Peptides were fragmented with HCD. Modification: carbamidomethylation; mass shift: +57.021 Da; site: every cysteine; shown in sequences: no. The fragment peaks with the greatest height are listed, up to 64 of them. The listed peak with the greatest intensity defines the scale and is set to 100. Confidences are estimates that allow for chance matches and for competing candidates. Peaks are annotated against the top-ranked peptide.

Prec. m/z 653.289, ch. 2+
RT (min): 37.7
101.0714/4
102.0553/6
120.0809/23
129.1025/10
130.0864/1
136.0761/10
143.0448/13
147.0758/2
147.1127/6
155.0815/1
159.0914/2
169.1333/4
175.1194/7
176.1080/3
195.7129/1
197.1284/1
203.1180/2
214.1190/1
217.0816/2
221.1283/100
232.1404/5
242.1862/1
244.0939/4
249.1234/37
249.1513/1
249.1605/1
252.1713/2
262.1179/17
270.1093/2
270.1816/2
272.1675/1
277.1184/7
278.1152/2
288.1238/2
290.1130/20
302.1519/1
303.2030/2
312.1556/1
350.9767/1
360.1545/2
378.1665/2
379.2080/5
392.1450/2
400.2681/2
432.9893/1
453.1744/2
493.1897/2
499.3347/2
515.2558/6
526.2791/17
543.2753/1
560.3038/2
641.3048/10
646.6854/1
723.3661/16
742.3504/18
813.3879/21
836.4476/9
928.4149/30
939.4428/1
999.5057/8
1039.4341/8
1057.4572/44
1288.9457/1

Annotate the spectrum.
| m/z | ion |
|---|---|
| 175.1194 | y1 |
| 232.1404 | y2 |
| 379.2080 | y3 |
| 526.2791 | y4 |
| 641.3048 | y5 |
| 742.3504 | y6 |
| 813.3879 | y7 |
| 928.4149 | y8 |
| 1057.4572 | y9 |
| 249.1234 | b2 |
| 378.1665 | b3 |
| 493.1897 | b4 |
| 360.1545 | b3-18 |
| 221.1283 | a2 |
| 217.0816 | int TD |
| 277.1184 | int FE |
| 392.1450 | int FED |
| 102.0553 | imm. E |
| 120.0809 | imm. F |

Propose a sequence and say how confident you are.
TFEDATDFFGR - 99%

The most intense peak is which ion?
The peak at m/z 221.1283 is assigned to a2, which represents the first 2 residues (TF), charge 1+, minus CO.

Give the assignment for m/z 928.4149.
You are looking at y8 at m/z 928.4149, which corresponds to the last 8 residues (DATDFFGR), charge 1+.

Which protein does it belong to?
Nuclear receptor 2C2-associated protein (NR2C2AP, Q86WQ0), residues 116 to 126.